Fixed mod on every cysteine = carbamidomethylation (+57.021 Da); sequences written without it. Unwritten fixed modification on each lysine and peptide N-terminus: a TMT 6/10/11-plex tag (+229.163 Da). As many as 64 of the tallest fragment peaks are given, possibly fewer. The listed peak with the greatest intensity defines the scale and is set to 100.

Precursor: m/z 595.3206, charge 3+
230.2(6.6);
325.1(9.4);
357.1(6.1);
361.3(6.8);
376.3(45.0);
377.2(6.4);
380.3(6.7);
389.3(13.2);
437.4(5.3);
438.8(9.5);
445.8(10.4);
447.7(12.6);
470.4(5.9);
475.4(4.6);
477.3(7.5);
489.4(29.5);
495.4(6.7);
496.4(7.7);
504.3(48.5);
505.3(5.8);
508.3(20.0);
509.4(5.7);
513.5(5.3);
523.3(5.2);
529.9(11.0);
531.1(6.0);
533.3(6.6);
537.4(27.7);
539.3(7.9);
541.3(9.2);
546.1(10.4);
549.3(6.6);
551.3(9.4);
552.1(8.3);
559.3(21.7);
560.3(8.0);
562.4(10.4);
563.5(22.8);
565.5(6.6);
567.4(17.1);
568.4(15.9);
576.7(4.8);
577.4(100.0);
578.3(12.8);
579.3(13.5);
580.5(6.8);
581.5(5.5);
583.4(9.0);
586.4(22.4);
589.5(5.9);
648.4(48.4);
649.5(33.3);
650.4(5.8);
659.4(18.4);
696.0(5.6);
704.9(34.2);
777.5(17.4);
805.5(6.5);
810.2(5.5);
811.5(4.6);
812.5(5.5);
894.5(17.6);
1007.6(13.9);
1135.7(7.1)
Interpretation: TCASTGSLQWSK, very strong, 99%
Molecular formula: C71[13C]8H128N18[15N]2O24S | Monoisotopic mass: 1782.9340 Da | Explained intensity: 34% | Backbone bonds with an ion: 5 of 11 | Protein: Disintegrin and metalloproteinase domain-containing protein 10 (Adam10, O35598) | Taxon: Mus musculus | Residues whose order the peaks leave open: T1-A3, S4-G6, Q9-S11
Annotation:
- 504.3: b8++
- 376.3: y1
- 704.9: b11++
- 489.4: y6++
- 559.3: b9-H2O++ or y8-H2O++
- 894.5: b7
- 777.5: y4
- 1007.6: b8
- 389.3: y4++
- 447.7: b7++
- 445.8: y5++
- 562.4: b3
- 438.8: b7-H2O++
- 495.4: b8-H2O++
- 377.2: y1 M+1
- 696.0: b11-H2O++

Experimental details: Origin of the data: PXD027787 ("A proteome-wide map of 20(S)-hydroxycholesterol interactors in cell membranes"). Species: Mus musculus. Digestion: trypsin. Fragmented by CID. Fragments were measured at unit resolution, so match them within 0.5 m/z.